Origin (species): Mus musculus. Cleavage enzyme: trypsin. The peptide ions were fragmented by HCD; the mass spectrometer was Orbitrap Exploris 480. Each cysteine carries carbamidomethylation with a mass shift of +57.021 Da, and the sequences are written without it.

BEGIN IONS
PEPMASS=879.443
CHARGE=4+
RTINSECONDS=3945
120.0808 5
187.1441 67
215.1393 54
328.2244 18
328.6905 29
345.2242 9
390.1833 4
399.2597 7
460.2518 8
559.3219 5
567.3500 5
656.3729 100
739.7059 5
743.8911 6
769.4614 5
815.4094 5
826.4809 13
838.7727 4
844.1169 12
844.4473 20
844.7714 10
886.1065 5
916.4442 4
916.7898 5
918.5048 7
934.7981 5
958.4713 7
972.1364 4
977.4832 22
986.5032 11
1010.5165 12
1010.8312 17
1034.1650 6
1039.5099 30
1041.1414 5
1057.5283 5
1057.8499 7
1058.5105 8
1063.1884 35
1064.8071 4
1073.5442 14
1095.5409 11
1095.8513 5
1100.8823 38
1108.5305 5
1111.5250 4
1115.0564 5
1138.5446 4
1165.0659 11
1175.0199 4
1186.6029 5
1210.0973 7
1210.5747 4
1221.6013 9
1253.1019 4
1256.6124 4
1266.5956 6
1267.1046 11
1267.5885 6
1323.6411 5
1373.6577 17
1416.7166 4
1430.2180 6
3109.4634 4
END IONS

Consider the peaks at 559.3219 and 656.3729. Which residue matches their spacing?
The gap comes to 97.0510. The residue that fits is proline (P), residue mass 97.0528.

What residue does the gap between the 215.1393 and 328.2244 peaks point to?
Gap of 113.0851 observed, consistent with residue mass 113.0841 for leucine or isoleucine (L/I).

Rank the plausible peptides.
TLLASVGASCHSNHEDRPSPVLLSCGIPVDVAR
Probability: 99%
Next best: none

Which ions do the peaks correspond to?
y3 345.2242, y4 460.2518, y5 559.3219, y6 656.3729, y6^2+ 328.6905, y7 769.4614, y8 826.4809, y9 986.5032, y10 1073.5442, y17^2+ 918.5048, y25^3+ 934.7981, y26^3+ 958.4713, y27^3+ 977.4832, y29^3+ 1039.5099, y30^3+ 1063.1884, y31^3+ 1100.8823, b2 215.1393, b3 328.2244, b4 399.2597, b21^2+ 1108.5305, b22^2+ 1165.0659, b23^2+ 1221.6013, b26^2+ 1373.6577, b27^2+ 1430.2180, b30^3+ 1057.5283, b6-H2O 567.3500, b24-NH3^2+ 1256.6124, a2 187.1441